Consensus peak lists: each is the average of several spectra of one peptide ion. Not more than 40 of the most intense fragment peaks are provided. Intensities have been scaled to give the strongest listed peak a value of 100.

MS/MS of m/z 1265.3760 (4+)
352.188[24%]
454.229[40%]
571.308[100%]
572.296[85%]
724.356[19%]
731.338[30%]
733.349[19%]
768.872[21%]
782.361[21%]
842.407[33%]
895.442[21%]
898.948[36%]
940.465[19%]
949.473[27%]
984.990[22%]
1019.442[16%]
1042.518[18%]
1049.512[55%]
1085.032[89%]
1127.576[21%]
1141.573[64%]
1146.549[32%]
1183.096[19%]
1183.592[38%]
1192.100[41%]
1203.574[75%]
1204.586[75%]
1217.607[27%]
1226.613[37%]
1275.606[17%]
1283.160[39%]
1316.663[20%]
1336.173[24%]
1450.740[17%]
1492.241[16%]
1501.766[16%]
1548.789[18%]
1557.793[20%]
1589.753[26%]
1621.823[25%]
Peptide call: LSAC(cam)HNVLFTGHQAFLTAEALTSISQTTLQN(deam)LSNLEKGETC(cam)PNELV (0.80) / LSAC(cam)HNVLFTGHQAFLTAEALTSISQTTLQNLSN(deam)LEKGETC(cam)PNELV (0.05)
Positional isomers that this scan does not fully resolve.
Protein: D-lactate dehydrogenase (ldhA, P52643)
Organism: Escherichia coli
Labelled peaks for the first candidate: 571.308 y5 | 731.338 y6 | 1146.549 y10 | 1589.753 y14 | 782.361 b7 | 895.442 b8 | 1042.518 b9 | 733.349 b13²⁺ | 768.872 b14²⁺ | 842.407 b15²⁺ | 898.948 b16²⁺ | 949.473 b17²⁺ | 984.990 b18²⁺ | 1049.512 b19²⁺ | 1085.032 b20²⁺ | 1141.573 b21²⁺ | 1192.100 b22²⁺ | 724.356 b13-H2O²⁺ | 940.465 b17-H2O²⁺ | 1183.096 b22-H2O²⁺ | 1226.613 b23-H2O²⁺ | 1283.160 b24-H2O²⁺ | 1492.241 b28-NH3²⁺ | 1548.789 b29-NH3²⁺ | 454.229 internal-PNEL | 1183.592 b22-H2O²⁺ isotope

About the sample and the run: Sample: Escherichia coli. The spectra were recorded with HCD fragmentation.